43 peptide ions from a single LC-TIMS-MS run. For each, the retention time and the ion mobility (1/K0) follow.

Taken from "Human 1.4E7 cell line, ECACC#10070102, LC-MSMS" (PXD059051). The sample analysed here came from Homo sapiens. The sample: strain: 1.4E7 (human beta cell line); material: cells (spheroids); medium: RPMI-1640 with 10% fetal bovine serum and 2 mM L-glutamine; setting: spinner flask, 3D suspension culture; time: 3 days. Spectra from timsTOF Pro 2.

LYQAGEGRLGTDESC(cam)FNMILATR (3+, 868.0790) RT 34.5 min; 1/K0 = 1.088
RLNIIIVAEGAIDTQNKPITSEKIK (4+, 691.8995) RT 34.1 min; 1/K0 = 0.936
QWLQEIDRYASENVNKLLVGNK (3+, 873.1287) RT 40.4 min; 1/K0 = 1.013
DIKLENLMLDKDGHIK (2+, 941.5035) RT 29.8 min; 1/K0 = 1.156
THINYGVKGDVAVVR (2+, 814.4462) RT 15.8 min; 1/K0 = 1.050
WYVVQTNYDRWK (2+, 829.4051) RT 28.9 min; 1/K0 = 1.085
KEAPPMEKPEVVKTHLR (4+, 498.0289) RT 11.2 min; 1/K0 = 0.857
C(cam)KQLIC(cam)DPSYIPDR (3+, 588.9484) RT 22.0 min; 1/K0 = 0.791
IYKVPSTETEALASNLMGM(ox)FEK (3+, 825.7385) RT 39.3 min; 1/K0 = 1.059
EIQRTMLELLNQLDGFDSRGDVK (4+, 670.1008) RT 41.6 min; 1/K0 = 0.923
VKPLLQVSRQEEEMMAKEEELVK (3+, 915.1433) RT 32.2 min; 1/K0 = 1.115
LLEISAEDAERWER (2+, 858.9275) RT 30.4 min; 1/K0 = 1.128
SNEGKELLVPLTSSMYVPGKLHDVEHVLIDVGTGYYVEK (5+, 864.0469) RT 41.8 min; 1/K0 = 1.061
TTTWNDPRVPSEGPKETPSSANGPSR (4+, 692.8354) RT 16.0 min; 1/K0 = 0.911
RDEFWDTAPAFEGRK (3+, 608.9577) RT 26.6 min; 1/K0 = 0.887
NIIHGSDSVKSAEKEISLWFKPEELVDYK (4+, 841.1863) RT 38.5 min; 1/K0 = 1.000
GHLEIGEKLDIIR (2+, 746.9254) RT 26.8 min; 1/K0 = 1.057
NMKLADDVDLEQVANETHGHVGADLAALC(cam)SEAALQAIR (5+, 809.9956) RT 39.2 min; 1/K0 = 1.063
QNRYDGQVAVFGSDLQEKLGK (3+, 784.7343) RT 30.1 min; 1/K0 = 1.041
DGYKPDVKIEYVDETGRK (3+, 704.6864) RT 19.1 min; 1/K0 = 0.935
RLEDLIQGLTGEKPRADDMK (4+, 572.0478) RT 32.8 min; 1/K0 = 0.876
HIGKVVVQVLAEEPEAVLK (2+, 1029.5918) RT 33.4 min; 1/K0 = 1.239
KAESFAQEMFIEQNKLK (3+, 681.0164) RT 28.9 min; 1/K0 = 0.926
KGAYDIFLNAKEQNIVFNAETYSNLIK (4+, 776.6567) RT 40.5 min; 1/K0 = 0.997
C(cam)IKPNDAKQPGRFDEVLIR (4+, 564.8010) RT 20.6 min; 1/K0 = 0.868
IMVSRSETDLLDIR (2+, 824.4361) RT 30.7 min; 1/K0 = 1.110
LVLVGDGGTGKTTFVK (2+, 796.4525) RT 24.0 min; 1/K0 = 1.104
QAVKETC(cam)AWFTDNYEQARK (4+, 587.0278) RT 23.0 min; 1/K0 = 0.843
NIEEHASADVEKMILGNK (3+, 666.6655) RT 31.6 min; 1/K0 = 0.921
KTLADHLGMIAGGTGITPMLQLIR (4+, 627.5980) RT 41.2 min; 1/K0 = 0.908
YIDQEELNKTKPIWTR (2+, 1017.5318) RT 24.0 min; 1/K0 = 1.185
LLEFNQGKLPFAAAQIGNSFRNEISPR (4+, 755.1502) RT 39.0 min; 1/K0 = 1.012
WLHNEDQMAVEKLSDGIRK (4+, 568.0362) RT 25.4 min; 1/K0 = 0.811
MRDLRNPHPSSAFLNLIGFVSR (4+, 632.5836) RT 38.5 min; 1/K0 = 0.826
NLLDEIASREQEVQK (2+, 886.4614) RT 33.6 min; 1/K0 = 1.124
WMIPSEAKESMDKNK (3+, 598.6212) RT 20.9 min; 1/K0 = 0.857
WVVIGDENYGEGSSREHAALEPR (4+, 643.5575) RT 25.7 min; 1/K0 = 0.922
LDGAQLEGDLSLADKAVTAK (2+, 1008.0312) RT 35.1 min; 1/K0 = 1.241
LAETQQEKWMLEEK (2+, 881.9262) RT 22.8 min; 1/K0 = 1.129
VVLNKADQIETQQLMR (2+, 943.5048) RT 23.9 min; 1/K0 = 1.159
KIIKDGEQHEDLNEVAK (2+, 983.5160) RT 9.6 min; 1/K0 = 1.128
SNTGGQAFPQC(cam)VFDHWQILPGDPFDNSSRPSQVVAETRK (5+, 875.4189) RT 39.4 min; 1/K0 = 1.033
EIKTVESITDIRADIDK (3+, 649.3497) RT 29.0 min; 1/K0 = 0.910